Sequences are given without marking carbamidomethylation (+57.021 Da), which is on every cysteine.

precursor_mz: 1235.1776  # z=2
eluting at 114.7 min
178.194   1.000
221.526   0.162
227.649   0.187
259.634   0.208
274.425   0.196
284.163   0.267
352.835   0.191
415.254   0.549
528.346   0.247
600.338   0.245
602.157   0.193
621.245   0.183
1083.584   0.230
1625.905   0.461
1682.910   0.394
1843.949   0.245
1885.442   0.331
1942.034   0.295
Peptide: STLILVCGPPPLIQTAAHPNLEK
ID confidence: about even
Alternatives: none
Measured neutral mass: 2468.341 Da
Fragment annotation:
178.194   1.000 "unassigned"
221.526   0.162 "unassigned"
227.649   0.187 "unassigned"
259.634   0.208 "unassigned"
274.425   0.196 "unassigned"
284.163   0.267 "b3-H2O"
352.835   0.191 "unassigned"
415.254   0.549 "b4"
528.346   0.247 "b5"
600.338   0.245 "y5"
602.157   0.193 "unassigned"
621.245   0.183 "unassigned"
1083.584   0.230 "unassigned"
1625.905   0.461 "y15"
1682.910   0.394 "y16"
1843.949   0.245 "unassigned"
1885.442   0.331 "unassigned"
1942.034   0.295 "y18"

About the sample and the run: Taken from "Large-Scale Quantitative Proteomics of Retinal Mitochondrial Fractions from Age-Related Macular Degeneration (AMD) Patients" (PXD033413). The sample analysed here came from Homo sapiens. The peptides result from digestion with trypsin. Mass spectrometer used: Orbitrap Fusion Lumos.